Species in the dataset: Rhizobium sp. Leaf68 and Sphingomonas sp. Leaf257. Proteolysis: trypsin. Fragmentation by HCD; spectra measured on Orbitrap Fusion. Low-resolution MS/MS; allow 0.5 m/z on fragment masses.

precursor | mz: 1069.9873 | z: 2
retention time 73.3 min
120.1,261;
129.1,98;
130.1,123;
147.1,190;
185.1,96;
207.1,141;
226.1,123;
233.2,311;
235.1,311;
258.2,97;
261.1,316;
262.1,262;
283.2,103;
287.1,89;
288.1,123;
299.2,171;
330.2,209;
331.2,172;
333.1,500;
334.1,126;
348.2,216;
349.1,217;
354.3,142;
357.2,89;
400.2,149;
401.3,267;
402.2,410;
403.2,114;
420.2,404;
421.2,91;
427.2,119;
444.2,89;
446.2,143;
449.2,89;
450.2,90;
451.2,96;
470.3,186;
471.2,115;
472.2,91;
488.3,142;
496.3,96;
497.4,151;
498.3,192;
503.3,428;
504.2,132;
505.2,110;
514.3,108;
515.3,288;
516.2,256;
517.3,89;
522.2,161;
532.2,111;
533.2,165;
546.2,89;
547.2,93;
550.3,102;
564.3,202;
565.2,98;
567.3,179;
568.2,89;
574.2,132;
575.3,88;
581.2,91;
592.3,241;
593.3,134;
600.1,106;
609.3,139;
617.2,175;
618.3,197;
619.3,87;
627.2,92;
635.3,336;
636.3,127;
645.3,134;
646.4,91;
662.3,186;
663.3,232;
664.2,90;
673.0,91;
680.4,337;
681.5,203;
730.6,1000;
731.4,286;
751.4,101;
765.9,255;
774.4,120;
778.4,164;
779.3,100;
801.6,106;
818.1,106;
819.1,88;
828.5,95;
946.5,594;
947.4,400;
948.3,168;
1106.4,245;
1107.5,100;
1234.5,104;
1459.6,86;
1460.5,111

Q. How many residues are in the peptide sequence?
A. A total of 20 residues.

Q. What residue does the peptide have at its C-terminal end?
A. That is lysine (K).

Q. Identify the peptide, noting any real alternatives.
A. LFSFNAPQGAC[Carbamidomethyl]PAC[Carbamidomethyl]DGLGEK, probability 99%

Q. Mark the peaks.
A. y14^2 730.6 | y9 946.5 | y3 333.1 | y5 503.3 | y9 isotope 947.4 | b6 680.4 | b2 261.1 | a2 233.2 | imm. F 120.1 | y15^2 765.9 | y10 1106.4 | b5-17 592.3 | b6-17 663.3 | b3 348.2 | b3-18 330.2 | y6 618.3 | y1 147.1 | b6-18 662.3 | y7 778.4 | y4 446.2 | b5 609.3 | y5 isotope 504.2 | y1-17 130.1 | y12 1234.5 | y7 isotope 779.3 | y10 isotope 1107.5 | y1-18 129.1 | b6-17 isotope 664.2 | y6 isotope 619.3 | y14 1459.6

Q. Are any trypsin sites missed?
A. No missed sites.

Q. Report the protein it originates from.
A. UvrABC system protein A (uvrA, A0A7Y7QTG7, Sphingomonas sanguinis), residues 282 to 301; the same sequence is also encoded elsewhere (other genes: 1).

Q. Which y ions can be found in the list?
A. y1, y3, y4, y5, y6, y7, y9, y10, y12, y14 and y15.

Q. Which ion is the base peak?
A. You are looking at y14^2 at m/z 730.6, which corresponds to the last 14 residues (PQGACPACDGLGEK), charge 2+.